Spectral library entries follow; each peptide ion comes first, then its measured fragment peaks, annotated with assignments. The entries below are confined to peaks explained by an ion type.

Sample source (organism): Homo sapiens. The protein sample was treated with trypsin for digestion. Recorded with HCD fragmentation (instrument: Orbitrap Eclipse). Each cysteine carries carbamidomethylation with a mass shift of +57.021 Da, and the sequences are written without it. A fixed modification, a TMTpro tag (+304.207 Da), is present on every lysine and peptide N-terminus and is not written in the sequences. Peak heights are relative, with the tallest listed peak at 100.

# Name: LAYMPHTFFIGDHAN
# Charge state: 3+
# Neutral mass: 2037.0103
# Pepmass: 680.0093
Ion m/z | Relative | Annotation
110.071 | 87 | imm. H
120.080 | 12 | imm. F
136.075 | 23 | imm. Y
207.123 | 19 | internal PH-CO
209.103 | 11 | internal HA
235.118 | 36 | internal PH
305.213 | 16 | intact tag
310.113 | 9 | internal GDH
341.155 | 19 | y3
390.302 | 12 | a1
418.297 | 37 | b1
489.334 | 60 | b2
509.277 | 26 | b6^2
513.204 | 15 | y5
550.796 | 28 | b7-H2O^2
559.801 | 23 | b7^2
624.330 | 26 | b8-H2O^2
624.402 | 9 | a3
652.396 | 100 | b3
706.869 | 22 | b9^2
755.443 | 8 | a4
773.351 | 9 | y7
783.436 | 96 | b4
840.429 | 18 | b12-H2O^2
849.433 | 22 | b12^2
849.935 | 31 | b12^2 iso1
920.423 | 8 | y8
1021.467 | 8 | y9
Reliability: 99%

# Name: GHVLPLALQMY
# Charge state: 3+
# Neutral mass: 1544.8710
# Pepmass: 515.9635
Ion m/z | Relative | Annotation
110.071 | 10 | imm. H
136.075 | 35 | imm. Y
182.080 | 44 | y1
183.148 | 41 | internal LP-CO
211.143 | 42 | internal LP
250.150 | 25 | b2^2
282.180 | 73 | internal PLA
299.684 | 72 | b3^2
305.214 | 10 | intact tag
313.120 | 18 | y2
356.226 | 80 | b4^2
362.234 | 9 | b1
395.265 | 11 | internal LPLA
404.753 | 19 | b5^2
461.294 | 48 | b6^2
496.813 | 39 | b7^2
499.293 | 58 | b2
523.322 | 6 | internal PLALQ
570.367 | 8 | a3
598.361 | 48 | b3
683.446 | 9 | a4
711.444 | 100 | b4
Reliability: 99%

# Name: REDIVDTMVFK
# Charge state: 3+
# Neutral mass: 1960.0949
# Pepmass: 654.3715
Ion m/z | Relative | Annotation
120.080 | 8 | imm. F
305.213 | 12 | intact tag
353.195 | 77 | b3^2
409.737 | 12 | b4^2
451.318 | 66 | y1
459.271 | 11 | b5^2
516.784 | 100 | b6^2
558.302 | 22 | b7-H2O^2
567.308 | 53 | b7^2
598.386 | 89 | y2
623.822 | 13 | b8-H2O^2
632.828 | 42 | b8^2
648.701 | 6 | precursor-NH3^3
682.362 | 20 | b9^2
688.356 | 10 | b3-NH3
697.454 | 37 | y3
705.382 | 14 | b3
801.440 | 9 | b4-NH3
818.465 | 5 | b4
828.495 | 9 | y4
929.542 | 16 | y5
1015.536 | 5 | b6-NH3
1032.560 | 33 | b6
1044.568 | 5 | y6
1115.596 | 6 | b7-H2O
1133.608 | 14 | b7
1236.654 | 12 | a8
1264.649 | 14 | b8
1335.721 | 12 | a9
1363.717 | 10 | b9
1482.791 | 5 | y10-H2O
1510.785 | 6 | b10
Reliability: 99%